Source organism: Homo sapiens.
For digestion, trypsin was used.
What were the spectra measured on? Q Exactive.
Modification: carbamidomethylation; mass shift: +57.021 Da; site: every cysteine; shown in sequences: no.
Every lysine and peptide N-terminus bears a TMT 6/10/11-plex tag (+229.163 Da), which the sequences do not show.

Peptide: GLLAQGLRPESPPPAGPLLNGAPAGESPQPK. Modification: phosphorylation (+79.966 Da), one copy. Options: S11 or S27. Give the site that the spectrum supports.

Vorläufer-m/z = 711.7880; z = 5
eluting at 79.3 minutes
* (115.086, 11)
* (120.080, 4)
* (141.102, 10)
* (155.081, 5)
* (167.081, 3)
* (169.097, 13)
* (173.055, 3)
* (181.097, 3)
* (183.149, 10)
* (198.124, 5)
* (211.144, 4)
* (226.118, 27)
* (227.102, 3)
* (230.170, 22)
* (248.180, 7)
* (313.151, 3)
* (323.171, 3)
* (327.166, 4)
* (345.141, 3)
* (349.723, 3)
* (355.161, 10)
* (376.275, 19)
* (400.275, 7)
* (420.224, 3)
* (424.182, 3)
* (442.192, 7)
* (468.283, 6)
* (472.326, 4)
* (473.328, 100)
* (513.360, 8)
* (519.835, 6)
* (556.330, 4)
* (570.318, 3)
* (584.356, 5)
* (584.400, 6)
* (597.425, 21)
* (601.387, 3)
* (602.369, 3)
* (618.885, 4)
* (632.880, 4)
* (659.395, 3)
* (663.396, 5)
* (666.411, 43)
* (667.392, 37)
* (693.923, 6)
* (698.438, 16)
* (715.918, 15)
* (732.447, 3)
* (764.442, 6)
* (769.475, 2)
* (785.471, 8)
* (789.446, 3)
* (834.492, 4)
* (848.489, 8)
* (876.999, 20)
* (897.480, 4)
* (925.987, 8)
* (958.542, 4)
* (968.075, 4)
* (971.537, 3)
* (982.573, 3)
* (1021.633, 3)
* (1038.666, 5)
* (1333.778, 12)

Compatible with y5+ at 785.471, b15++ at 897.480 and b16++ at 925.987: S11. Not compatible: S27. Localized to S11: GLLAQGLRPES(ph)PPPAGPLLNGAPAGESPQPK.

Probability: 99%
Identified fragments: 473.328 is y2+; 667.392 is b11-H3PO4++; 226.118 is int(PQ); 230.170 is cleaved tag; 876.999 is b16-H3PO4++; 376.275 is y1+; 698.438 is y4+; 715.918 is b12-H3PO4++; 169.097 is int(PA); 1333.778 is b11-H3PO4+; 141.102 is int(PA-CO); 355.161 is int(PAGE); 183.149 is int(PL-CO); 925.987 is b16++; 513.360 is b3+; 848.489 is b15-H3PO4++; 785.471 is y5+; 400.275 is b2+; 442.192 is int(ESPQ); 584.400 is b4+; 519.835 is b8++; 764.442 is b13-H3PO4++; 584.356 is y3-NH3+; 1038.666 is b8+; 198.124 is int(PQ-CO); 155.081 is int(GP); 897.480 is b15++; 632.880 is b10++; 211.144 is int(PL); 349.723 is y4++; 420.224 is int(PPPAG); 1021.633 is b8-NH3+; 601.387 is y3+; 323.171 is int(PQP); 570.318 is y9++; 227.102 is int(PE); 971.537 is y7+; 313.151 is int(SPQ); 345.141 is int(AGES); 769.475 is b6+